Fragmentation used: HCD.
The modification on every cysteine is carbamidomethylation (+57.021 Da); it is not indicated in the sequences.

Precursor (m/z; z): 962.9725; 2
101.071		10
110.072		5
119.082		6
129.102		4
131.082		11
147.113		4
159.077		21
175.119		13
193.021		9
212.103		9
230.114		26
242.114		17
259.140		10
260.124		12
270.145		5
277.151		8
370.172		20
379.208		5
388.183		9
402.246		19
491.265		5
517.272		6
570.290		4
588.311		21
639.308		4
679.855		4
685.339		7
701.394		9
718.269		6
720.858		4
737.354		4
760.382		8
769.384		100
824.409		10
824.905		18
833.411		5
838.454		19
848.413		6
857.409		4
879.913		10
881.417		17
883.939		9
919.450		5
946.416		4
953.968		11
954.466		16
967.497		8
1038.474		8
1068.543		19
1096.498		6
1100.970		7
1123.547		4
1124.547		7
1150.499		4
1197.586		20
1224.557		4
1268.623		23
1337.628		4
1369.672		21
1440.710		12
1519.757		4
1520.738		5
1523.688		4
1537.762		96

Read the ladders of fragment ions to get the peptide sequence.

The precursor ion at m/z 962.9725 carries charge 2+, so its neutral mass is 1923.930 Da.

y ions: C-terminus first, starting mass water plus a proton (19.018):
y1 175.119: +156.101 = R
y3 402.246: +227.127 = maybe A + R, or L/I + N, or Q + V; order not shown
y4 517.272: +115.026 = D
y5 588.311: +71.039 = A
y6 701.394: +113.083 = L/I
y7 838.454: +137.060 = H
y8 967.497: +129.043 = tentatively E
y9 1068.543: +101.046 = T
y10 1197.586: +129.043 = E
y11 1268.623: +71.037 = A
y12 1369.672: +101.049 = T
y13 1440.710: +71.038 = A
y14 1537.762: +97.052 = P
Last y ion to MH+: 387.18 = an open gap

b series, read from the N-terminus, starting from a proton (1.007):
b2 159.077: +158.070 = maybe A + S, or G + T; order not shown
b3 260.124: +101.047 = T
b4 388.183: +128.059 = Q
b(n) 1224.557: +836.374 = an open gap
b(n) 1337.628: +113.071 = L/I
b(n) 1523.688: +186.060 = maybe W, or A + D, or E + G; order not shown
Subtracting water and the last b ion from MH+: 383.24 = an open gap

Partial sequence: {158.070}TQPATAET{129.043}HLAD{227.127}R. Leu and Ile weigh the same, so both are written L.

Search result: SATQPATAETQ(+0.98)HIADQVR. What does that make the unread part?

Gap 158.070 -> SA (158.069)
Gap 129.043 -> Q(+0.98) (129.043)
Gap 227.127 -> QV (227.127)
Whole peptide: calculated 1923.929 Da, measured 1923.930.

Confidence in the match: confident, 99%
Fragment assignments: imm Q = 101.071, imm H = 110.072, a2 = 131.082, b2 = 159.077, y1 = 175.119, internal TQ-18 = 212.103, internal TQ = 230.114, b3-18 = 242.114, b3 = 260.124, internal PAT = 270.145, b4-18 = 370.172, b4 = 388.183, y3 = 402.246, y4 = 517.272, y5 = 588.311, b7-18 = 639.308, y12^2+ = 685.339, y6 = 701.394, y13^2+ = 720.858, y14-18^2+ = 760.382, y14^2+ = 769.384, y15-18^2+ = 824.409, y15-17^2+ = 824.905, y15^2+ = 833.411, y7 = 838.454, y16^2+ = 883.939, y17^2+ = 919.450, prec-18^2+ = 953.968, prec-17^2+ = 954.466, y8 = 967.497, y9 = 1068.543, y10 = 1197.586, b12 = 1224.557, y11 = 1268.623, b13 = 1337.628, y12 = 1369.672, y13 = 1440.710, y14-18 = 1519.757, y14-17 = 1520.738, b15 = 1523.688, y14 = 1537.762